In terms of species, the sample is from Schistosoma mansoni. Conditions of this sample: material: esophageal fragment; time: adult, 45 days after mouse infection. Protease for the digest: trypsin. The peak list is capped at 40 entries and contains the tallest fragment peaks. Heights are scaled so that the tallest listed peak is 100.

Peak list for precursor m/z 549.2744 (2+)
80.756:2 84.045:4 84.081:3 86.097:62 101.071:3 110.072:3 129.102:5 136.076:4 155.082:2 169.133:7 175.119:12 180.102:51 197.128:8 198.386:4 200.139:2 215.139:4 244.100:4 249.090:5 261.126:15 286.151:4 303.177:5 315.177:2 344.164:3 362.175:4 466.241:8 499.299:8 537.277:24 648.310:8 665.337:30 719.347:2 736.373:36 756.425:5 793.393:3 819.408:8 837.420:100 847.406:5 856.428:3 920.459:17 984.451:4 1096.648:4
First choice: IM(ox)TAQAYQR (prob. 99%)
Modifications: oxidation on M2; Elemental formula: C46H76N14O15S; Monoisotopic mass: 1096.5335 Da; Precursor mass error: +0.7 ppm; Intensity explained: 76%; Backbone bonds with an ion: 8 of 8; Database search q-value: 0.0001; Observed mass: 1096.534 Da
Explained peaks: 84.045 [imm. Q-NH3] | 86.097 [imm. L/I] | 101.071 [imm. Q] | 136.076 [imm. Y] | 175.119 [y1] | 197.128 [b2-CH4SO] | 249.090 [int. M(ox)T] | 261.126 [b2] | 286.151 [y2-NH3] | 303.177 [y2] | 344.164 [b3-H2O] | 362.175 [b3] | 466.241 [y3] | 537.277 [y4] | 648.310 [y5-NH3] | 665.337 [y5] | 719.347 [y6-NH3] | 736.373 [y6] | 819.408 [y7-H2O] | 837.420 [y7] | 920.459 [y8-CH4SO] | 984.451 [y8]